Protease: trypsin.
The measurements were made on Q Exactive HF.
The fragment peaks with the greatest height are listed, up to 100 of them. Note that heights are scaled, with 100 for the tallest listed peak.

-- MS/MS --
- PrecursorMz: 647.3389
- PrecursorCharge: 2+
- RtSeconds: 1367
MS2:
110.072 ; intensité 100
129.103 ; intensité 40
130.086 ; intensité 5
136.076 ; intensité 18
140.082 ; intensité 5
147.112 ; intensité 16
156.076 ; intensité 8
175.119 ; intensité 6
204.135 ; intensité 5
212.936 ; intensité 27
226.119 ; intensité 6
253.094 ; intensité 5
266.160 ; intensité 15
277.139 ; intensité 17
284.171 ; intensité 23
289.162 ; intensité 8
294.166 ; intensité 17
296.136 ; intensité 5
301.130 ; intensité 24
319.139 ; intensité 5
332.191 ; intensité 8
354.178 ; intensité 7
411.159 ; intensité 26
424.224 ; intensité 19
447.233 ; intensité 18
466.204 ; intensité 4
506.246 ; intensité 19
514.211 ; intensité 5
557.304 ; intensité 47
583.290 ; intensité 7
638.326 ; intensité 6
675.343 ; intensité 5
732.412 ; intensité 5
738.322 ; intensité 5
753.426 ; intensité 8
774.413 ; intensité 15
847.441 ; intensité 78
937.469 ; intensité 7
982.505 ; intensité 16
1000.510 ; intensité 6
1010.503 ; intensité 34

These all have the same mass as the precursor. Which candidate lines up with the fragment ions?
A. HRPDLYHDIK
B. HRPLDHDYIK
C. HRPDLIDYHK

Answer: C

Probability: 99%
Peaks accounted for: 110.07 is imm(H), 847.44 is b7+, 129.10 is y1-H2O+, 1010.50 is b8+, 301.13 is internal-YH, 284.17 is y2+, 424.22 is b7++, 506.25 is b4+, 447.23 is y3+, 136.08 is imm(Y), 294.17 is b2+, 277.14 is b2-NH3+, 147.11 is y1+, 982.51 is y8-H2O+, 266.16 is y2-H2O+, 638.33 is precursor-H2O++, 1000.51 is y8+, 675.34 is y5+, 732.41 is b6+, 130.09 is y1-NH3+
Further peaks fit a co-eluting peptide: GTHDMPVPQQGK [z=2] - 204.14 is y2+, 296.14 is b3+, 332.19 is y3+, 411.16 is b4+, 557.30 is y5+, 738.32 is b7+, 753.43 is y7+